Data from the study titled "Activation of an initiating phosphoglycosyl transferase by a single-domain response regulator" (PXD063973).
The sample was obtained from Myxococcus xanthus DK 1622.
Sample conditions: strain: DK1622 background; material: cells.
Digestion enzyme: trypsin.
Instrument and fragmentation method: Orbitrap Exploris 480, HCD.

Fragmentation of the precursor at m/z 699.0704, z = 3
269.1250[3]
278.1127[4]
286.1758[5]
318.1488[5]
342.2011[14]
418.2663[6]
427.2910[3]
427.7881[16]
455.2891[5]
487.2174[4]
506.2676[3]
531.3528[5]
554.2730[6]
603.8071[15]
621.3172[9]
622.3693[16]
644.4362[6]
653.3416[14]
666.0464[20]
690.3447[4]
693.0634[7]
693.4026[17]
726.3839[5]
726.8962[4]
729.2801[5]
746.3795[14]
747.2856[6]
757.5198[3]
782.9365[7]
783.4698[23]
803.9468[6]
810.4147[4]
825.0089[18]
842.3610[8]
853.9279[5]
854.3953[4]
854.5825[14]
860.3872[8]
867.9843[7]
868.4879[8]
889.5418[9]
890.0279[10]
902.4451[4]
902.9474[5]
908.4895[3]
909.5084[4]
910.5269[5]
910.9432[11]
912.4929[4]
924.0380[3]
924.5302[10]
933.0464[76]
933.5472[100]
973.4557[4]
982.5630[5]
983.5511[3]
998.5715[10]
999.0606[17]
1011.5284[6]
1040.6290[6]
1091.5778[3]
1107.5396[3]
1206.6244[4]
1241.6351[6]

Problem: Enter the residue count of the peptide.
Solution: It contains 20 residues.

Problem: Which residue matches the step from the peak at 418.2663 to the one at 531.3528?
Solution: The gap comes to 113.0865. The residue that fits is leucine or isoleucine (L/I), residue mass 113.0841.

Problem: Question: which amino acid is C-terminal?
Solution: Lysine (K).

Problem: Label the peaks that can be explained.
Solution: y18(2+) iso1 933.5472, y18(2+) 933.0464, y19(3+) 666.0464, y16(2+) 825.0089, p-NH3(3+) 693.4026, y18(3+) 622.3693, y8(2+) 427.7881, y8 854.5825, y19(2+) 998.5715, b18(2+) 924.5302, y17(2+) 889.5418, b12(2+) 621.3172, b17(2+) iso1 868.4879, p-H2O(3+) 693.0634, b15(2+) 782.9365, b17(2+) 867.9843, y4 418.2663, b12 1241.6351, y10 1040.6290, y6 644.4362, b14(2+) 726.3839, y5 531.3528, b3 318.1488, y7 757.5198, y18-H2O(2+) 924.0380

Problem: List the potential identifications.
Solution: VMSEGKRPAVGEPLLLGITK
Probability: 99%